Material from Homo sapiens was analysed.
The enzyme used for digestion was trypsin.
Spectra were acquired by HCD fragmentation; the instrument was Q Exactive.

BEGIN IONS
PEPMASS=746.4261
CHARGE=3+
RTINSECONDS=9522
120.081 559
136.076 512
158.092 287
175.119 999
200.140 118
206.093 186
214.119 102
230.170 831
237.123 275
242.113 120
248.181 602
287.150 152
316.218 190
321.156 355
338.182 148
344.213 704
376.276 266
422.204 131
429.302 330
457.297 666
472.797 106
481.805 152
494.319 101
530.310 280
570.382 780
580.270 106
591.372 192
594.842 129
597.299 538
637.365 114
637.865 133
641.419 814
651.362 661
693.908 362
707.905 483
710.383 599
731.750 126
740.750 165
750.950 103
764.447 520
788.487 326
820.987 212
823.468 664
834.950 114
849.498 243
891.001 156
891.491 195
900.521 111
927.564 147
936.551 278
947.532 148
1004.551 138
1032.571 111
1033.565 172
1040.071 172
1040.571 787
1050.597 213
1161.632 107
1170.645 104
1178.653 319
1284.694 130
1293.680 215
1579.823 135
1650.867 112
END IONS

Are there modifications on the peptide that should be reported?
Reportable modification: yes; a TMT 6/10/11-plex tag on the N-terminus.

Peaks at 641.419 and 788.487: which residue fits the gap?
The distance between the peaks is 147.068, which fits the residue mass of phenylalanine (F), 147.068.

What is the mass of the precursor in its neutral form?
The calculation (m/z − 1.00728) × 3 returns 2236.256 Da.

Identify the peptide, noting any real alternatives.
(tmt)-NILAFRDQNILLGTTYR
Match confidence: 0.99

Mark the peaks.
y1 +R: 175.119
y2 +Y: 338.182
y5 +GTT: 597.299
y6 +L: 710.383
y7 +L: 823.468
y8 +I: 936.551
y9 +N: 1050.597
y10 +Q: 1178.653
y11 +D: 1293.680
y16^2+: 947.532
b1 +(tmt)-N: 344.213
b2 +I: 457.297
b3 +L: 570.382
b4 +A: 641.419
b5 +F: 788.487
b6^2+ +R: 472.797
b7^2+ +D: 530.310
b9^2+ +QN: 651.362
b10^2+ +I: 707.905
b11^2+ +L: 764.447
b12^2+ +L: 820.987
b13^2+ +G: 849.498
y1-NH3: 158.092
y2-NH3: 321.156
y3-NH3: 422.204
y5-NH3: 580.270
y9-NH3: 1033.565
y10-NH3: 1161.632
y13-NH3: 1579.823
y14-NH3: 1650.867
b6-NH3: 927.564
b8-NH3: 1170.645
b9-NH3: 1284.694
a1: 316.218
a2: 429.302
precursor-NH3^3+: 740.750
immonium F: 120.081
immonium Y: 136.076
tag ion: 230.170

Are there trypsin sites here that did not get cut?
Number missed: 1, directly after R6.

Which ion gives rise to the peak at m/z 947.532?
mz=947.532; ion=y16^2+; description=the last 16 residues (ILAFRDQNILLGTTYR), charge 2+

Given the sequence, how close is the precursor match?
Using the theoretical m/z of 746.4250, one obtains an error of +1.5 ppm.